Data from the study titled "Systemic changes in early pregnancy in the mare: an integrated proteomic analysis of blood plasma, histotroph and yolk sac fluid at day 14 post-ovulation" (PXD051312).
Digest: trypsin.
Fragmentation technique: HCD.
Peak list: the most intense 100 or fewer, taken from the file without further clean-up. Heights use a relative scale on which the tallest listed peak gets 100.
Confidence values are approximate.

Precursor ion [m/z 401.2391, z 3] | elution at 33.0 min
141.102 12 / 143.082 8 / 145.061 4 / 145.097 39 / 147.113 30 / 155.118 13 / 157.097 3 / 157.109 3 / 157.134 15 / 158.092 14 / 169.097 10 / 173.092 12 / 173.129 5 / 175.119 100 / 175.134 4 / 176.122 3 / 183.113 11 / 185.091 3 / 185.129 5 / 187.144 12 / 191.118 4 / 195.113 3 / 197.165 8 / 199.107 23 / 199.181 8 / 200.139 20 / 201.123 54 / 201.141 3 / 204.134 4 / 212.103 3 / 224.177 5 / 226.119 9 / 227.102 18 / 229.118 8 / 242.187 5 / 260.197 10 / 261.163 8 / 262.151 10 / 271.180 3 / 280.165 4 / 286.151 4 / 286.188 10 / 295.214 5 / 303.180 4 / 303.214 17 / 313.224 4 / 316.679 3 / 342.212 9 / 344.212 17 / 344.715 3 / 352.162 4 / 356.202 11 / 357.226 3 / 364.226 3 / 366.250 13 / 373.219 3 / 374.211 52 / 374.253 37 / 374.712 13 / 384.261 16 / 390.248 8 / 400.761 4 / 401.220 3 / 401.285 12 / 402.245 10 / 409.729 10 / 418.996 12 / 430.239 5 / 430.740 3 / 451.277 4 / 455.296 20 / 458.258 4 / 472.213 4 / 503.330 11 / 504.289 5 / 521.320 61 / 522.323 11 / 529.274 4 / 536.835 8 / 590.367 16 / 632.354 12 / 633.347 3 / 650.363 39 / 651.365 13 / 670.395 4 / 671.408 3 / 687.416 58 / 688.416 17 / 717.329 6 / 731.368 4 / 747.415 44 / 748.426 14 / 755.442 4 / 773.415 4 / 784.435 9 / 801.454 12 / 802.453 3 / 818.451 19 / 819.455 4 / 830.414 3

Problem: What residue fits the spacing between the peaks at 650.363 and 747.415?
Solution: The observed gap, 97.052, agrees with the residue mass of proline (P), 97.053.

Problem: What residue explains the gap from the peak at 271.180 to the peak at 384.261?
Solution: That is a gap of 113.081, so it matches leucine or isoleucine (L/I) (residue mass 113.084).

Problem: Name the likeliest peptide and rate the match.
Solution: AAKLAPEFAKR
How sure: very high, 99%

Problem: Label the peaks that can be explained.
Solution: 141.102 -> internal AP-CO, 143.082 -> b2, 157.109 -> y1-H2O, 157.134 -> internal LA-CO, 158.092 -> y1-NH3, 169.097 -> internal AP, 175.119 -> y1, 176.122 -> y1 13C, 185.129 -> internal LA, 199.107 -> internal PE-CO, 200.139 -> internal AK, 201.141 -> internal AK 13C, 227.102 -> internal PE, 242.187 -> internal KL, 261.163 -> y4++, 271.180 -> b3, 286.188 -> y2-NH3, 303.214 -> y2, 313.224 -> internal AKL, 316.679 -> y5-H2O++, 357.226 -> y3-NH3, 366.250 -> b4-H2O, 374.211 -> y6++, 374.253 -> y3, 374.712 -> y6++ 13C, 384.261 -> b4, 409.729 -> y7++, 455.296 -> b5, 504.289 -> y4-NH3, 521.320 -> y4, 522.323 -> y4 13C, 632.354 -> y5-H2O, 650.363 -> y5, 651.365 -> y5 13C, 747.415 -> y6, 818.451 -> y7, 819.455 -> y7 13C

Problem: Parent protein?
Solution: Peroxiredoxin-6 (PRDX6, F7AXI9), residues 63 to 73; the same sequence is also encoded elsewhere (other genes: 1).

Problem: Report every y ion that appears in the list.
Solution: y1, y2, y3, y4, y5, y6 and y7.

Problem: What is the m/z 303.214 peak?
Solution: For m/z 303.214, the assignment is y2: the last 2 residues (KR), charge 1+.

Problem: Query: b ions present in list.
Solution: b2, b3, b4 and b5.